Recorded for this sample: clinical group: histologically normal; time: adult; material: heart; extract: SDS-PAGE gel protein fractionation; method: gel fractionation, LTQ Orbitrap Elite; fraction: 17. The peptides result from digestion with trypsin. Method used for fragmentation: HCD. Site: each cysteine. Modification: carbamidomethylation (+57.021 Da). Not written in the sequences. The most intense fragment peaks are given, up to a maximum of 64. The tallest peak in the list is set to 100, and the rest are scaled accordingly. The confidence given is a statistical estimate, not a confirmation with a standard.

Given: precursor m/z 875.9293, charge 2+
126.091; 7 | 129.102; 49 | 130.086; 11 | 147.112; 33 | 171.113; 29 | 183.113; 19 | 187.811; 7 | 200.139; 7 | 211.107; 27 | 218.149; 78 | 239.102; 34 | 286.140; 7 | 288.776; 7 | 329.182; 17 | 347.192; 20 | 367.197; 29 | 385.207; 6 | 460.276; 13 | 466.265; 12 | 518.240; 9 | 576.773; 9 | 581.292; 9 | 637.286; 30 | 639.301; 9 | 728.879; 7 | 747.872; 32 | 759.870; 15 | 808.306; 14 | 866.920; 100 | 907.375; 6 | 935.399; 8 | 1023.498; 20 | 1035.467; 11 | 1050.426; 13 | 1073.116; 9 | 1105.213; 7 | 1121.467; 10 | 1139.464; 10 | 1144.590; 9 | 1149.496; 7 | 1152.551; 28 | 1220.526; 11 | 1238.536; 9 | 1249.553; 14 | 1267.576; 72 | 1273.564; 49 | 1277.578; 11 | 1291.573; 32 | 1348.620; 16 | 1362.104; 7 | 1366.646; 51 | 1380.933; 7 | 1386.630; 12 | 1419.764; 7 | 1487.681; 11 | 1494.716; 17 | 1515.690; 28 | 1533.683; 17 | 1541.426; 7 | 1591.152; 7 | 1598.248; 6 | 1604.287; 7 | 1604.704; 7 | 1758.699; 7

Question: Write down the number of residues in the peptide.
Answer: 14 residues.

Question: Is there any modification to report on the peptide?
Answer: Yes, it bears acetylation on the N-terminus.

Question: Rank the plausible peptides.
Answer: [+42.0106]-VDKVDEERYDIEAK
Match confidence: 99%

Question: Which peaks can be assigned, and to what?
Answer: 129.102 -> y1-H2O, 130.086 -> y1-NH3, 147.112 -> y1, 200.139 -> y2-H2O, 218.149 -> y2, 239.102 -> b2-H2O, 329.182 -> y3-H2O, 347.192 -> y3, 367.197 -> b3-H2O, 385.207 -> b3, 460.276 -> y4, 466.265 -> b4-H2O, 576.773 -> y9++, 581.292 -> b5-H2O, 637.286 -> b10-H2O++, 747.872 -> y12++, 866.920 -> precursor-H2O++, 1023.498 -> y8, 1152.551 -> y9, 1249.553 -> y10-H2O, 1267.576 -> y10, 1273.564 -> b10-H2O, 1291.573 -> b10, 1348.620 -> y11-H2O, 1366.646 -> y11, 1515.690 -> b12-H2O

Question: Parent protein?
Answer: Troponin I, cardiac muscle (TNNI3, P19429), residues 104 to 117.

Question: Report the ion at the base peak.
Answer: The peak at m/z 866.920 comes from precursor-H2O++, that is, the whole peptide after loss of water.

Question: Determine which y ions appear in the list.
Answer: y1, y2, y3, y4, y8, y9, y10, y11 and y12.